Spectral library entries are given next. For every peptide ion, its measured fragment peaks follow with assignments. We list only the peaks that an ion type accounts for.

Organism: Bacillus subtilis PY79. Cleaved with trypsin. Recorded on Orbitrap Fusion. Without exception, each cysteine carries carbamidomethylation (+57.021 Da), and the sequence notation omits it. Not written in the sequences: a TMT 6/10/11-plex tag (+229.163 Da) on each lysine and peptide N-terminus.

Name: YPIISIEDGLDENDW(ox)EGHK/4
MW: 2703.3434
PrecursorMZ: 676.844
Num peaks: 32
102.055 8 E immonium
110.071 10 H immonium
136.076 13 Y immonium
173.129 22 IS-CO internal
201.124 10 IS internal
227.067 7 ED-H2O internal
230.171 53 whole tag
245.077 11 ED internal
365.240 10 a1
376.277 74 y1
393.236 66 b1
490.288 17 b2
513.336 27 y2
570.358 56 y3
575.377 28 a3
603.373 100 b3
681.391 10 y4-H2O
688.462 10 a4
699.402 28 y4
716.457 46 b4
785.479 66 b5-H2O
803.490 63 b5
883.467 50 y5-H2O
901.477 9 y5
1016.503 18 y6
1130.547 20 y7
1241.570 16 y8-H2O
1259.590 17 y8
1356.607 9 y9-H2O
1374.621 26 y9
1544.724 12 y11
1659.750 9 y12
Estimated confidence: strong, 90%